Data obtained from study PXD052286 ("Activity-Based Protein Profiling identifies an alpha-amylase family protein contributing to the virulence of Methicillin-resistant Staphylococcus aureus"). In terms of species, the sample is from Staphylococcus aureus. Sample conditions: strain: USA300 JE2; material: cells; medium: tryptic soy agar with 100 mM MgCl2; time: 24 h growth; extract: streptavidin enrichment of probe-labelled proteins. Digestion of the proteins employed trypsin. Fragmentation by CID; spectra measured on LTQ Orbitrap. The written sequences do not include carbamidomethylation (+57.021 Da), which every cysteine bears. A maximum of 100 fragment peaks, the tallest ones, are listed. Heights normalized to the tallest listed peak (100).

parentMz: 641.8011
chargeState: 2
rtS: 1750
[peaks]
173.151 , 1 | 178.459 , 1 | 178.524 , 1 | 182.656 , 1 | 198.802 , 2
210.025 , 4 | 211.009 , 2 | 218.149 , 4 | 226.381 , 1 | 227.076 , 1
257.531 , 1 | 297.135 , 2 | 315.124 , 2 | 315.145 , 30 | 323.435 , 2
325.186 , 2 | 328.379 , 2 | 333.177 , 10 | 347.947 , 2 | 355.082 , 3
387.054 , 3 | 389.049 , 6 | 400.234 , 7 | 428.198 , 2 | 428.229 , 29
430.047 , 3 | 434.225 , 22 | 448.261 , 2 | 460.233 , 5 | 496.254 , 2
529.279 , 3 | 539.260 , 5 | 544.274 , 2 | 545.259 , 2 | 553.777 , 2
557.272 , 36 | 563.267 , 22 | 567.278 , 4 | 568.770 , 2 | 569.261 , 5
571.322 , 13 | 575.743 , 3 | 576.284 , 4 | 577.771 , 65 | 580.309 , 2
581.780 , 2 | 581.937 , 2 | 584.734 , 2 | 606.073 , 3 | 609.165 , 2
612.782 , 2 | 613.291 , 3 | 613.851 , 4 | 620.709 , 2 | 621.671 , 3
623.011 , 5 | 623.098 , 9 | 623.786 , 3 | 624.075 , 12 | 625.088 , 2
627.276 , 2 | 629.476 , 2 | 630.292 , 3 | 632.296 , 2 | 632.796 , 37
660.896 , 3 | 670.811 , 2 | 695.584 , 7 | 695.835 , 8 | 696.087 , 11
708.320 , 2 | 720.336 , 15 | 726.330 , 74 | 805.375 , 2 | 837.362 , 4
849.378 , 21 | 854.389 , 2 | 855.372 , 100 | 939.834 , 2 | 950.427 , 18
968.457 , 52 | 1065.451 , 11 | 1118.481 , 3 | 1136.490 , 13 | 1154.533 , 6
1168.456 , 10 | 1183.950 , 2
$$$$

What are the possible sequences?
GAWLEYETDAK
Estimated confidence: near certain

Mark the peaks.
y2 218.149, y3 333.177, y4 434.225, y5 563.267, y6 726.330, y7 855.372, y8 968.457, y9 1154.533, y9²⁺ 577.771, y10²⁺ 613.291, b3 315.145, b4 428.229, b5 557.272, b6 720.336, b7 849.378, b8 950.427, b9 1065.451, b10 1136.490, y5-H2O 545.259, y6-H2O 708.320, y7-H2O 837.362, y9-H2O²⁺ 568.770, y9-NH3²⁺ 569.261, b3-H2O 297.135, b5-H2O 539.260, b10-H2O 1118.481, a4 400.234, a5 529.279, precursor-H2O²⁺ 632.796

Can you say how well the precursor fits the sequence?
The theoretical value, m/z 641.8011, yields a relative error of -0.1 ppm.